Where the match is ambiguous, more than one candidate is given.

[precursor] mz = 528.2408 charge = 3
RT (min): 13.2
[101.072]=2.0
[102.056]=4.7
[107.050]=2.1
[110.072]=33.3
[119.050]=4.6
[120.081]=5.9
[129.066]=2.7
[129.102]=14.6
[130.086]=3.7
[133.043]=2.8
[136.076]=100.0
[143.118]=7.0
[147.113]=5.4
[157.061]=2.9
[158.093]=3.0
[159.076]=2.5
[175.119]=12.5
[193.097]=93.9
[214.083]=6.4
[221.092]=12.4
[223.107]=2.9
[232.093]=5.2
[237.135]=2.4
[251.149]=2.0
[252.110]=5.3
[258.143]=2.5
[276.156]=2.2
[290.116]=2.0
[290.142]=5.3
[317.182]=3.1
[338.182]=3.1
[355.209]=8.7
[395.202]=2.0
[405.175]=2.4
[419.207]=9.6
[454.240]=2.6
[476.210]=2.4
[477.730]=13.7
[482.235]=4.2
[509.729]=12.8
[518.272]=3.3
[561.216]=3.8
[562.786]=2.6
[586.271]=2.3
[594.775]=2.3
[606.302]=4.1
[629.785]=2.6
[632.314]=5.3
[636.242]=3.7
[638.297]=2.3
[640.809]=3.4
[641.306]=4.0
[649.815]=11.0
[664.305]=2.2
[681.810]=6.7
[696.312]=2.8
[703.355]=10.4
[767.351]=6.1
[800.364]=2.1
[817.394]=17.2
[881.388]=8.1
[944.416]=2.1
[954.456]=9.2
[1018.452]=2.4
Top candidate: GYSSGIHNANYPM[Oxidation]R - 0.99
Modified residues: oxidation on M13
Monoisotopic mass: 1581.6994 Da
Error: +0.7 ppm
Cleavages seen: 8 of 13
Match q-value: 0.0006
Taxon: Pteropus alecto
Observed mass: 1581.701 Da
Order not shown by the fragments: G1-Y2, S4-I6, N10-Y11, P12-M13
Matched peaks: H immonium (110.072), Y immonium (136.076), y1-NH3+ (158.093), y1+ (175.119), a2+ (193.097), internal SSG-H2O (214.083), b2+ (221.092), internal SSG (232.093), internal IH (251.149), internal HN (252.110), internal SGI (258.143), b3-H2O+ (290.116), y3-CH4SO+ (355.209), internal SGIH (395.202), y3+ (419.207), y8-CH4SO++ (477.730), y8++ (509.729), y4-CH4SO+ (518.272), y10-NH3++ (586.271), y11-CH4SO++ (606.302), y11-NH3++ (629.785), y5-CH4SO+ (632.314), y11++ (638.297), y12-CH4SO++ (649.815), y12++ (681.810), y5+ (696.312), y6-CH4SO+ (703.355), y6+ (767.351), y7-CH4SO+ (817.394), y7+ (881.388), y8-CH4SO+ (954.456), y8+ (1018.452)

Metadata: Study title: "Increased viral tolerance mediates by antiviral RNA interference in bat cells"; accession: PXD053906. Source species: Pteropus alecto. Sample conditions: strain: PaKi (bat kidney cell line); material: cell lysate immunoprecipitate; treatment: Sindbis virus (SINV-GFP) infection; dose: MOI 0.5; time: 24 h post infection; extract: J2 anti-dsRNA antibody pull-down. The peptides result from digestion with trypsin. Spectra from Q Exactive HF, fragmentation method HCD.